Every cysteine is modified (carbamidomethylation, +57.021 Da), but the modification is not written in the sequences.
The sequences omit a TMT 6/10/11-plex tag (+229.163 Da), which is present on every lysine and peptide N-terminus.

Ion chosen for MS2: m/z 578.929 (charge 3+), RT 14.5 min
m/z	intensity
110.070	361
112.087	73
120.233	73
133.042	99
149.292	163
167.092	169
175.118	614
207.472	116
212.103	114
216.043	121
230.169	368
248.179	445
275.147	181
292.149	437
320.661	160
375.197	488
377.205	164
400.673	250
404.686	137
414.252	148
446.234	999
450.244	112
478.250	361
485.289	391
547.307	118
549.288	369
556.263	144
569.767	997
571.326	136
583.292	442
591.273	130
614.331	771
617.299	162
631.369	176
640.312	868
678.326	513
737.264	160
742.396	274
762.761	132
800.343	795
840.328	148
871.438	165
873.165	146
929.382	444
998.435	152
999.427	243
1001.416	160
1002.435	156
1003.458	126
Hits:
1. M[Oxidation]TAEQECGHAAER (prob. 0.99)
Modified residues: oxidation on M1
Matched intensity: 63%
Cleavages seen: 11 of 12
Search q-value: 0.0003
Protein: Large ribosomal subunit protein mL63 (Mrpl57, Q9CQF8)
Protein positions: 54-66
Species: Mus musculus
Precursor neutral mass: 1733.765 Da
Cleavage: one end was not made by the enzyme
Stretches of unproven order: A11-E12
Identified fragments: 446.234 is y4, 640.312 is y6, 800.343 is y7, 614.331 is b4-CH4SO, 175.118 is y1, 678.326 is b4, 375.197 is y3, 929.382 is y8, 583.292 is y5, 292.149 is y5 2+, 485.289 is b3-CH4SO, 549.288 is b3, 230.169 is intact tag, 110.070 is Imm-H, 478.250 is b2, 400.673 is y7 2+, 377.205 is b1, 320.661 is y6 2+, 414.252 is b2-CH4SO, 133.042 is Imm-C(cam), 112.087 is Imm-R-NH3

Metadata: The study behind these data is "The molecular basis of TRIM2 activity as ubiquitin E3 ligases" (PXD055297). The study's record names Homo sapiens and Mus musculus. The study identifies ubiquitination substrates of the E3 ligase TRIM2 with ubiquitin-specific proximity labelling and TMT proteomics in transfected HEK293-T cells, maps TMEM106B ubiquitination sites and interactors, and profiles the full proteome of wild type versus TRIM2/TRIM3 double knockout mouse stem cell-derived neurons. Proteolytic enzyme: trypsin. Fragmentation = HCD.